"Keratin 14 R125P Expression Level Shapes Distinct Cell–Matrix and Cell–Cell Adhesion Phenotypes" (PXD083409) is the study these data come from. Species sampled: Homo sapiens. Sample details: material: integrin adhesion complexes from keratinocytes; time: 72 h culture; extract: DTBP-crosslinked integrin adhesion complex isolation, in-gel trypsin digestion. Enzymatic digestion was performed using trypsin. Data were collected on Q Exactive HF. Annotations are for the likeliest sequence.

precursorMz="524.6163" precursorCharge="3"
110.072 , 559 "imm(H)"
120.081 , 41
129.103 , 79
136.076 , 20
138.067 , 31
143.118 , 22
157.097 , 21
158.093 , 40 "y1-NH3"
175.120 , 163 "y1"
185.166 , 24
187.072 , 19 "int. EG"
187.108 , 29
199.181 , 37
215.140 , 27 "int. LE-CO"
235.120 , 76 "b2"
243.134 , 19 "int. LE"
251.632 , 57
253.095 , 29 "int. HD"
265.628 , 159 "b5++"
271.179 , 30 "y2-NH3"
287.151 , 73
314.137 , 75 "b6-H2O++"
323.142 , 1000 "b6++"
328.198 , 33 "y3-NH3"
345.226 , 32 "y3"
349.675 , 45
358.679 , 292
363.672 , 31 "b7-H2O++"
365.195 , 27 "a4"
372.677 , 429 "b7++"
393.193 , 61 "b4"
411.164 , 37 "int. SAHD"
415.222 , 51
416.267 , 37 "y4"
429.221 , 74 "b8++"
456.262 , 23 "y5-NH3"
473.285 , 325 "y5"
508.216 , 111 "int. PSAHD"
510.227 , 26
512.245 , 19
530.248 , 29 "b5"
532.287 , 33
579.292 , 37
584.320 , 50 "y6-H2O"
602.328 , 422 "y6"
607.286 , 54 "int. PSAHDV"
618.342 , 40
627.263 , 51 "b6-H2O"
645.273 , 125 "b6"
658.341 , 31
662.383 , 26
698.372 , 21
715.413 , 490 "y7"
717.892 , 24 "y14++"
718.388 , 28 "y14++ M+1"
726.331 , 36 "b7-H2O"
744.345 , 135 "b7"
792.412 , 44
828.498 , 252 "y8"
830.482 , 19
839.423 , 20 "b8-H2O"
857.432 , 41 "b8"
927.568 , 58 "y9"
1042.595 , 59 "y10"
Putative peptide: HPSAHDVILEGAGLR - confident
Mods: none | Elemental formula: C68H110N22O21 | Mass error: +3.5 ppm | Intensity explained: 83% | Backbone bonds with an ion: 12 of 14 | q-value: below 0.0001 | Protein: Laminin subunit gamma-2 (LAMC2, Q13753) | Residues: 281-295 | Observed mass: 1570.827 Da | Order taken from the database: S3-A4, G13-L14